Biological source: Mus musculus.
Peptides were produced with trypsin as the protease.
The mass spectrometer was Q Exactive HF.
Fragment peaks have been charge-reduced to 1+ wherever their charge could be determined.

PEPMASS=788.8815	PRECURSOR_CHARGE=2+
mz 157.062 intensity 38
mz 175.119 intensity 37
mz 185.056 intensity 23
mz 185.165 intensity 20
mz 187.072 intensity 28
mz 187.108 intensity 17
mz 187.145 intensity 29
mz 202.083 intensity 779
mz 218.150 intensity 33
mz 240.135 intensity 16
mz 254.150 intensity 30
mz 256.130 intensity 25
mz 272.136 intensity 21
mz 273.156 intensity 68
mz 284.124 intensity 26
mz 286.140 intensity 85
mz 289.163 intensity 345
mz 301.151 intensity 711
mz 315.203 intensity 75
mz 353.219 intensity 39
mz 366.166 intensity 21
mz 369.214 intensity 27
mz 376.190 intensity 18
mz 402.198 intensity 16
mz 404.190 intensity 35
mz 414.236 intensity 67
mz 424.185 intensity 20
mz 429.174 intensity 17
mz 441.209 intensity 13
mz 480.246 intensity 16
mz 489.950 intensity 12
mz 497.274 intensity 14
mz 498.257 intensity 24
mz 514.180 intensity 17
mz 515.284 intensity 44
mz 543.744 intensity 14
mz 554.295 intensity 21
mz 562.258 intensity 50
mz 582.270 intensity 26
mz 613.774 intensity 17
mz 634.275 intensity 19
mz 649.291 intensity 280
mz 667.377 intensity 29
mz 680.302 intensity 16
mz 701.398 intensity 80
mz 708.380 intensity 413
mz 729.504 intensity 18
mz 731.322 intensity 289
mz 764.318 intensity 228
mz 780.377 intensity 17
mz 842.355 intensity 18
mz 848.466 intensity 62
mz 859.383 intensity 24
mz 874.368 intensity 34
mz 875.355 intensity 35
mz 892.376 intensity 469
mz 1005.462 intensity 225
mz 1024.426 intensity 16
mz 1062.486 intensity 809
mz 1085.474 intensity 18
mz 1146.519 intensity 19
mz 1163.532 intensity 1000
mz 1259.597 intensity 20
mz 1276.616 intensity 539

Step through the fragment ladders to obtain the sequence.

The neutral mass calculated from the precursor m/z 788.8815 and charge 2+ is 1575.748 Da.

y ladder as read from the C-terminus, with water plus a proton (19.018) as the base:
y1 175.119: +156.101 = R
y2 289.163: +114.044 = N
y3 404.190: +115.027 = D
y5 562.258: +158.068 = a gap (could be A + S, or G + T, in either order)
y6 649.291: +87.033 = S
y7 764.318: +115.027 = D
y8 892.376: +128.058 = Q
y9 1005.462: +113.086 = L/I
y10 1062.486: +57.024 = G
y11 1163.532: +101.046 = T
y12 1276.616: +113.084 = L/I
From the final y ion to the whole peptide (MH+): 300.14 = a gap (could be H + Y, or N + W, in either order)

b ladder as read from the N-terminus, with a proton (1.007) as the base:
b2 202.083: +201.076 = a gap (could be N + S, in either order)
b3 301.151: +99.068 = V
b4 414.236: +113.085 = L/I
b5 515.284: +101.048 = T

These steps get as far as <201.076>VLTGLQDS<158.068>DNR, leaving the gaps open. Any L could be I.

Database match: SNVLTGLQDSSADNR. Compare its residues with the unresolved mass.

Gap 201.076 -> SN (201.075)
Gap 158.068 -> SA (158.069)
Whole peptide: calculated 1575.749 Da, measured 1575.748.

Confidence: 99%
What each peak is: [(175.119, "y1"), (289.163, "y2"), (404.190, "y3"), (562.258, "y5"), (649.291, "y6"), (764.318, "y7"), (892.376, "y8"), (1005.462, "y9"), (1062.486, "y10"), (1163.532, "y11"), (582.270, "y11^2+"), (1276.616, "y12"), (202.083, "b2"), (301.151, "b3"), (414.236, "b4"), (515.284, "b5"), (272.136, "y2-NH3"), (874.368, "y8-H2O"), (875.355, "y8-NH3"), (1259.597, "y12-NH3"), (185.056, "b2-NH3"), (284.124, "b3-NH3"), (497.274, "b5-H2O"), (498.257, "b5-NH3"), (554.295, "b6-H2O"), (667.377, "b7-H2O"), (273.156, "a3"), (780.377, "prec-NH3^2+"), (187.072, "internal AD")]